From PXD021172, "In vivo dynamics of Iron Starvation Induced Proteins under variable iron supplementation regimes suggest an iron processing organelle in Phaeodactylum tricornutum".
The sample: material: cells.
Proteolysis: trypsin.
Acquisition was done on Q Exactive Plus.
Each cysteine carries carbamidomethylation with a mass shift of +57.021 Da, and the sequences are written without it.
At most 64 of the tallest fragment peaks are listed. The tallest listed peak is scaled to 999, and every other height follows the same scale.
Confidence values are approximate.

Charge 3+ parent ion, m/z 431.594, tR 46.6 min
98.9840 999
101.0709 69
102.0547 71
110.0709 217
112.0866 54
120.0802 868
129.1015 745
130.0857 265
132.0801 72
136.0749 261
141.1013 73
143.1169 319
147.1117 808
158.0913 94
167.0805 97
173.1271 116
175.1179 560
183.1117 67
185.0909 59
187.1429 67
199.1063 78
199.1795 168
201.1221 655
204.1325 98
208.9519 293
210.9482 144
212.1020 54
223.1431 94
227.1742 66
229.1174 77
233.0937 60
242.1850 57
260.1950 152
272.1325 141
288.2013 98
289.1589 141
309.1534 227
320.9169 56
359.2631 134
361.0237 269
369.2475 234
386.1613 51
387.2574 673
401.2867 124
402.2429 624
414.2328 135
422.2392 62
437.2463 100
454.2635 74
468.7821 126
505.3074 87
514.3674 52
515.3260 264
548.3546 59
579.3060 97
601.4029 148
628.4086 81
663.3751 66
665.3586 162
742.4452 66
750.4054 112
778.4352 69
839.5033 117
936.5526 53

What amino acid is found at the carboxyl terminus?
Arginine, written R.

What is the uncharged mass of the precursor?
Taking the proton mass 1.00728 off the m/z and then multiplying by 3 gives 1291.760 Da.

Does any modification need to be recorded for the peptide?
Negative.

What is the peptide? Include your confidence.
DLKPPNLLINR - almost certain

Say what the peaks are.
ion	m/z
imm(R-17)	112.0866
y1-17	158.0913
y1	175.1179
a2	201.1221
b2	229.1174
y2-17	272.1325
y2	289.1589
internal-PPN	309.1534
y3	402.2429
internal-PPNL	422.2392
internal-KPPN	437.2463
b4	454.2635
y8^2	468.7821
y4	515.3260
y5	628.4086
b6	665.3586
y6	742.4452
b7	778.4352
y7	839.5033
y8	936.5526

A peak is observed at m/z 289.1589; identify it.
m/z: 289.1589 | Ion: y2 | Description: the last 2 residues (NR), charge 1+

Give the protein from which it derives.
Cyclin-dependent kinase 2 homolog (CDKA1, B7FYY3), residues 126 to 136.